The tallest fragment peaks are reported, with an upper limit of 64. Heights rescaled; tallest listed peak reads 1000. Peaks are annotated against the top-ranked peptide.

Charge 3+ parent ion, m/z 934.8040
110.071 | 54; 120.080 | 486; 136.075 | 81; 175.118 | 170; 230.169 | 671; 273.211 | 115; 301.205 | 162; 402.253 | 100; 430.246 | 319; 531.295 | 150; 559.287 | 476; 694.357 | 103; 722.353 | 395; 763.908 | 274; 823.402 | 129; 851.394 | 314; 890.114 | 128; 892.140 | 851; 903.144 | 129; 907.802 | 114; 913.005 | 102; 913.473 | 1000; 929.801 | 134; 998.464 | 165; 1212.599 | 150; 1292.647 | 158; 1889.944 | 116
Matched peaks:
mz,ion
175.118,y_1 +R
301.205,b_1 +(+229.16)-A
430.246,b_2 +E
559.287,b_3 +E
722.353,b_4 +Y
851.394,b_5 +E
998.464,b_6 +F
1212.599,b_8 +LT
273.211,a_1
402.253,a_2
531.295,a_3
694.357,a_4
823.402,a_5
913.473,prec-CH4SO+++
120.080,F immonium
136.075,Y immonium
230.169,intact tag
Best match: (+229.16)-AEEYEFLTPM(+15.99)EEAPK(+229.16)GM(+15.99)LAR
Reliability: 90%
Modifications: a TMT 6/10/11-plex tag on the N-terminus, oxidation on M10, a TMT 6/10/11-plex tag on K15 and oxidation on M17 | Chemical formula: C118[13C]8H198N26[15N]2O39S2 | Theoretical neutral mass: 2801.4021 Da | Intensity explained: 71% | Species: Mus musculus | Measured neutral mass: 2801.390 Da

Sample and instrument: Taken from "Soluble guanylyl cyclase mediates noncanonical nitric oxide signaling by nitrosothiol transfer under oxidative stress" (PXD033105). Species listed for the study: Mus musculus and Rattus norvegicus. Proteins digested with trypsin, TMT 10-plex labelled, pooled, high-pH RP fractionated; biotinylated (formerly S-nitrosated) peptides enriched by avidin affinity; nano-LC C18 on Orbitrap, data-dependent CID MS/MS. Digestion was done with trypsin. These spectra were measured on Q Exactive HF.